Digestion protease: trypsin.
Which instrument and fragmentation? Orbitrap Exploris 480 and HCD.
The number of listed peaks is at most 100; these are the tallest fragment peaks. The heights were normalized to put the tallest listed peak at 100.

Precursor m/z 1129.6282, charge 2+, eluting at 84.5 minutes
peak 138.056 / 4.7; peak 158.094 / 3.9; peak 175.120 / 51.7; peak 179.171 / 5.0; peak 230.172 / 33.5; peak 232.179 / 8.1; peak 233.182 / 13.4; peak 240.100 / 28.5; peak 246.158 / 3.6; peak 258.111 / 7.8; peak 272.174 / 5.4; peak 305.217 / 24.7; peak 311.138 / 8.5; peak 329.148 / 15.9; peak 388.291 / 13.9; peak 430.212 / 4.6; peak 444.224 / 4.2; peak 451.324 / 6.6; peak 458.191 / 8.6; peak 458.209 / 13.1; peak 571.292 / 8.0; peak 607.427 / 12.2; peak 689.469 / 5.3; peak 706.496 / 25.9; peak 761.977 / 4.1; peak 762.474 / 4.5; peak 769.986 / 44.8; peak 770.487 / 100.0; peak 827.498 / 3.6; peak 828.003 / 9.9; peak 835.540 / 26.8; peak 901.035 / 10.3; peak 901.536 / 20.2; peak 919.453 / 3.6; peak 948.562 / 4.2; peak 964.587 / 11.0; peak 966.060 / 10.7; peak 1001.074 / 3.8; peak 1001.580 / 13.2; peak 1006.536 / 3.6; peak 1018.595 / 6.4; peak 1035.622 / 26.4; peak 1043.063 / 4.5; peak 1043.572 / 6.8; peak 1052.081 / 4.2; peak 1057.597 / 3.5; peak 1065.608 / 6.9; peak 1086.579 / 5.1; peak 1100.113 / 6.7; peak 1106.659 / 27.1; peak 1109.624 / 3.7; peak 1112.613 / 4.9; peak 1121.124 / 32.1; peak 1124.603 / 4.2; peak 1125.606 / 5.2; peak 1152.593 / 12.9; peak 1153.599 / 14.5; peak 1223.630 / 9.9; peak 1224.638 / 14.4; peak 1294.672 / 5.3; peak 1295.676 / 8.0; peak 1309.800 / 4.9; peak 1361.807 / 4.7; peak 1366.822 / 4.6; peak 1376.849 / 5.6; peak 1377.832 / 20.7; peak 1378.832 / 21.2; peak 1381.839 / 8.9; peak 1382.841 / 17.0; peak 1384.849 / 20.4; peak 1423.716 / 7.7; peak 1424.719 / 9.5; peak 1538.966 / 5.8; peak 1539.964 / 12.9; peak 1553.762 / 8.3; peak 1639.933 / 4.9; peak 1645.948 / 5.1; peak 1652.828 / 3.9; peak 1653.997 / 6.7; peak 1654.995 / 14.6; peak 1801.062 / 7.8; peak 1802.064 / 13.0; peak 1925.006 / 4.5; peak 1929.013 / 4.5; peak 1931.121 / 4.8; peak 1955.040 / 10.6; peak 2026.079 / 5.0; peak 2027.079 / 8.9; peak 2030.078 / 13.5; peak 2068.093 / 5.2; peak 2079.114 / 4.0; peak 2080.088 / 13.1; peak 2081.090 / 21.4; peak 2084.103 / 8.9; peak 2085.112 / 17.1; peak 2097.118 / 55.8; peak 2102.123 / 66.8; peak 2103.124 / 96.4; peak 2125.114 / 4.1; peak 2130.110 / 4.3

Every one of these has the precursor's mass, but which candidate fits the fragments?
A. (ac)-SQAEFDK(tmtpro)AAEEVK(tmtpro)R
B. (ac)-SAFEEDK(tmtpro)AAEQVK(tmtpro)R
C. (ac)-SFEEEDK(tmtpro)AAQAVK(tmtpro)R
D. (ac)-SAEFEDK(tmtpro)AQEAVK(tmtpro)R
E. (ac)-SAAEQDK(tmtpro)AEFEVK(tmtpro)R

It's A: (ac)-SQAEFDK(tmtpro)AAEEVK(tmtpro)R. Tally of matched b and y ions: 21 for A, 4 for B, 4 for C, 4 for D and 6 for E.

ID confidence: secure, 99%
What each peak is:
mz,ion
175.120,y1
607.427,y2
706.496,y3
835.540,y4
964.587,y5
1035.622,y6
1106.659,y7
1538.966,y8
769.986,y8 2+
1653.997,y9
827.498,y9 2+
1801.062,y10
901.035,y10 2+
1001.074,y12 2+
258.111,b2
329.148,b3
458.191,b4
1152.593,b7
1223.630,b8
1294.672,b9
1423.716,b10
158.094,y1-NH3
689.469,y3-NH3
1018.595,y6-NH3
240.100,b2-H2O
311.138,b3-H2O
1124.603,a7
1121.124,p-NH3 2+
305.217,whole tag
901.536,y10 2+ isotope
1125.606,a7 isotope
1153.599,b7 isotope
1224.638,b8 isotope
1295.676,b9 isotope
1424.719,b10 isotope
1802.064,y10 isotope